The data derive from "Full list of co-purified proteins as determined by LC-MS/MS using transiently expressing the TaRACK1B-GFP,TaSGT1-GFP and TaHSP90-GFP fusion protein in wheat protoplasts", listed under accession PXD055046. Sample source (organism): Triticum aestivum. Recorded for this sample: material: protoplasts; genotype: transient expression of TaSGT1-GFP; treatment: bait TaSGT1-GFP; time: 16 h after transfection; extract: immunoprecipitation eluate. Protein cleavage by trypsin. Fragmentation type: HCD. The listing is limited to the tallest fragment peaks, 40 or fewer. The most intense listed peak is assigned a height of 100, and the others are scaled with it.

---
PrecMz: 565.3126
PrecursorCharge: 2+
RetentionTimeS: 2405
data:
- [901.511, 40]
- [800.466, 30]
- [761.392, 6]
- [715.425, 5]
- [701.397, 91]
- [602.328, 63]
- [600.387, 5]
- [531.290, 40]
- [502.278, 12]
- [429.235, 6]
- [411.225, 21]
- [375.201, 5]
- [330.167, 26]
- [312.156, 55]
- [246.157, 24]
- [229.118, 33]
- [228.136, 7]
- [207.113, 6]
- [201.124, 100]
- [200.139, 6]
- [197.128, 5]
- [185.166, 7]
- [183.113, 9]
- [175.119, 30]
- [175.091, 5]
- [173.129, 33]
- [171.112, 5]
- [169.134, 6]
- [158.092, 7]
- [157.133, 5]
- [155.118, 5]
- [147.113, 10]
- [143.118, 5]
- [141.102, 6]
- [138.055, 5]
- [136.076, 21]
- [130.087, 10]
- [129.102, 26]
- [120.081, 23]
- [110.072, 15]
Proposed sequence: DITVVAGVEAR (0.99)
Modified residues: none; Theoretical neutral mass: 1128.6139 Da; Explained intensity: 72%; Backbone bonds with an ion: 8 of 10; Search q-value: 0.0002; Residues the ladder does not order: D1-I2, G7-V8
Interpreted peaks: 175.119 (y1), 246.157 (y2), 375.201 (y3), 531.290 (y5), 602.328 (y6), 701.397 (y7), 800.466 (y8), 901.511 (y9), 229.118 (b2), 330.167 (b3), 429.235 (b4), 158.092 (y1-NH3), 312.156 (b3-H2O), 411.225 (b4-H2O), 201.124 (a2), 143.118 (int VA-CO), 171.112 (int VA), 228.136 (int VAG)